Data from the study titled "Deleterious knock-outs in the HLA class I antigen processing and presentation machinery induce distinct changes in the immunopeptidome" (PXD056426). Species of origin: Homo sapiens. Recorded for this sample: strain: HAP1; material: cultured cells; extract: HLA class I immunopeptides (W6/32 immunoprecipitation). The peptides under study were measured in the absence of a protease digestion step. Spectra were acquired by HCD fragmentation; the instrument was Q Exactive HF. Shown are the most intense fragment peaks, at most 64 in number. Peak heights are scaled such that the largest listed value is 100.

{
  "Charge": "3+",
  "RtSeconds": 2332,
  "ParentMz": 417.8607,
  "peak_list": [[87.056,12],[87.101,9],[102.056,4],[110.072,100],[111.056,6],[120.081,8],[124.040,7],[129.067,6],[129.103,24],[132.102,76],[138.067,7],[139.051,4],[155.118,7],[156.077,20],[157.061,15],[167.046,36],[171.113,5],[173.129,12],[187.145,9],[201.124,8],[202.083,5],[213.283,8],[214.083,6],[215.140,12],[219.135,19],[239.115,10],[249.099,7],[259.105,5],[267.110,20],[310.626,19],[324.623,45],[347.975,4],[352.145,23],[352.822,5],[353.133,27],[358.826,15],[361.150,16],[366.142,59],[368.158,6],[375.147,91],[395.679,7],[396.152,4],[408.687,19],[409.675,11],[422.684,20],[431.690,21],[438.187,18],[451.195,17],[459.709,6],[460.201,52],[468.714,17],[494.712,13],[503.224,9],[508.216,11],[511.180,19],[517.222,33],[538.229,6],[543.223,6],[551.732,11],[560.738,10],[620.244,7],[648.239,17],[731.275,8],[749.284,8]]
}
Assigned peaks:
132.102	y1 +L
219.135	y2 +S
267.110	b2 +HE
396.152	b3 +E
511.180	b4 +D
648.239	b5 +H
324.623	b5(2+)
749.284	b6 +T
375.147	b6(2+)
431.690	b7(2+) +L
460.201	b8(2+) +G
517.222	b9(2+) +N
560.738	b10(2+) +S
201.124	y2-18
249.099	b2-18
731.275	b6-18
366.142	b6-18(2+)
422.684	b7-18(2+)
451.195	b8-18(2+)
508.216	b9-18(2+)
551.732	b10-18(2+)
239.115	a2
368.158	a3
620.244	a5
171.113	internal LG
187.145	internal TL-28
202.083	internal NS
215.140	internal TL
259.105	internal GNS
87.056	N immonium
102.056	E immonium
110.072	H immonium
Rank 1: HEEDHTLGNSL - 99%
Chemical formula: C51H78N16O21; Calculated monoisotopic mass: 1250.5527 Da; Precursor mass error: +6.0 ppm; Cleavages seen: 9 of 10; From protein: DNA-directed RNA polymerases I and III subunit RPAC2 (POLR1D, P0DPB6); Residues: 45-55; Neutral mass: 1250.560 Da; Residues whose order the peaks leave open: H1-E2